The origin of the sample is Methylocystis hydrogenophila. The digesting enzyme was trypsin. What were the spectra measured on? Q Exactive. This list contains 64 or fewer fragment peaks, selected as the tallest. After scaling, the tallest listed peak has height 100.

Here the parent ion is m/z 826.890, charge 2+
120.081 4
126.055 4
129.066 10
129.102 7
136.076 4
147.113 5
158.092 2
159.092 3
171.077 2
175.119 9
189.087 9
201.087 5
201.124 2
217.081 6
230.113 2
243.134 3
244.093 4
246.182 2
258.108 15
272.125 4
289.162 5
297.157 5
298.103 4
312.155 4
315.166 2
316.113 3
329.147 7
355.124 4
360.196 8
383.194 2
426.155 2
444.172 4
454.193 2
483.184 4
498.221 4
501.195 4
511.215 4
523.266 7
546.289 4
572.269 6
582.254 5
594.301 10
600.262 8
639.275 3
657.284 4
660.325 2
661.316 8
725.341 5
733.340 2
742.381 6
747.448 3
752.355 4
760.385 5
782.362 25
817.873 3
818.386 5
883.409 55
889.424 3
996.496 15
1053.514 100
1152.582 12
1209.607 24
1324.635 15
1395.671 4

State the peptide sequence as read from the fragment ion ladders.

With a charge of 2+, the precursor at m/z 826.890 amounts to 1651.765 Da as a neutral molecule.

y series, read from the C-terminus, starting from water plus a proton (19.018):
y1 175.119: +156.101 = R
y2 289.162: +114.043 = N
y3 360.196: +71.034 = A
y4 523.266: +163.070 = Y
y5 594.301: +71.035 = A
y6 725.341: +131.040 = M
y7 782.362: +57.021 = G
y8 883.409: +101.047 = T
y9 996.496: +113.087 = L/I
y10 1053.514: +57.018 = G
y11 1152.582: +99.068 = V
y12 1209.607: +57.025 = G
y13 1324.635: +115.028 = D
y14 1395.671: +71.036 = A
From the last y ion to the intact peptide (MH+): 257.10 = a gap consistent with A + W, or C(+57.02) + P, or E + Q

b ions read from the N-terminal end; the starting point is a proton (1.007):
b ion 129.066: +128.059 = a gap consistent with Q, or A + G
b ion 258.108: +129.042 = E
b ion 329.147: +71.039 = A
b ion 444.172: +115.025 = D
b ion 501.195: +57.023 = G
b ion 600.262: +99.067 = V
b ion 657.284: +57.022 = G

These singly charged ions give only part of the sequence: [gap 128.059]EADGVGLTGMAYANR. Read L as L or I.

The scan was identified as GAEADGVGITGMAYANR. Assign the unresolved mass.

GA weighs 128.059, for the gap of 128.059.
Peptide mass: 1651.762 Da (calculated).

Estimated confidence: near certain, 99%
Fragment annotation: 1053.514 = y10, 883.409 = y8, 782.362 = y7, 1209.607 = y12, 258.108 = b3, 1324.635 = y13, 996.496 = y9, 1152.582 = y11, 129.066 = b2, 594.301 = y5, 175.119 = y1, 600.262 = b7, 360.196 = y3, 329.147 = b4, 523.266 = y4, 572.269 = a7, 725.341 = y6, 201.087 = int. AE, 289.162 = y2, 582.254 = b7-H2O, 444.172 = b5, 136.076 = Y immonium, 1395.671 = y14, 752.355 = b9-H2O, 244.093 = int. ADG, 298.103 = int. EAD-H2O, 483.184 = b6-H2O, 501.195 = b6, 272.125 = int. AEA, 657.284 = b8, 639.275 = b8-H2O, 316.113 = int. EAD, 230.113 = a3, 158.092 = y1-NH3